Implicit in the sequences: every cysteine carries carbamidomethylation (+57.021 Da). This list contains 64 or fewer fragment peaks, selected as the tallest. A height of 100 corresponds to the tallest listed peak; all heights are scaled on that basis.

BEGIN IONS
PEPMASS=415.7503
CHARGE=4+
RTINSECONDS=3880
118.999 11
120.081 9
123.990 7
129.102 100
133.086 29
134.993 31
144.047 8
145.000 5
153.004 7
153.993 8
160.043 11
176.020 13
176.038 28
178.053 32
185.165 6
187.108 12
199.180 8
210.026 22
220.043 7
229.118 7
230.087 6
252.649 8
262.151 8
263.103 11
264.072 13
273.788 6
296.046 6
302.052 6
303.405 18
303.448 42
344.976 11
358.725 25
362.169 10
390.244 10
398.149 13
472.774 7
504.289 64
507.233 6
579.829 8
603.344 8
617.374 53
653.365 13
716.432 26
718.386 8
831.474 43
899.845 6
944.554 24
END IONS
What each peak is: 262.151 y2, 390.244 y3, 504.289 y4, 252.649 y4^2, 831.474 y7, 579.829 y10^2, 653.365 y11^2, 617.374 b5, 716.432 b6, 358.725 b6^2, 944.554 b8, 472.774 b8^2, 199.180 a2, 362.169 int(FDV), 120.081 imm(F)
Sequence: IIKFDVLDVLNKSR
Confidence: secure
Mods: none; Molecular formula: C76H130N20O21; Error: +0.1 ppm; Share of listed intensity explained: 38%; Bond coverage: 9 of 13; Source protein: [histone H3]-lysine(36) N-trimethyltransferase (Dvir\GJ13235, B4LGJ8); Stretches of unproven order: I1-K3, V9-L10, S13-R14

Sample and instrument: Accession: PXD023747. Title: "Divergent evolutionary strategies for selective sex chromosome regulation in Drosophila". The biological material was derived from Drosophila virilis. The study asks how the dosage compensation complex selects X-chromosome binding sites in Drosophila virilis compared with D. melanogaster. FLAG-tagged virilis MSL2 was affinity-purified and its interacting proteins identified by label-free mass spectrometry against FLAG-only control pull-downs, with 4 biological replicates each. Sample conditions: treatment: FLAG-only control pull-down; extract: anti-FLAG affinity purification, on-bead tryptic digest. Digestion enzyme: trypsin. MS/MS on Q Exactive HF, fragmentation by HCD.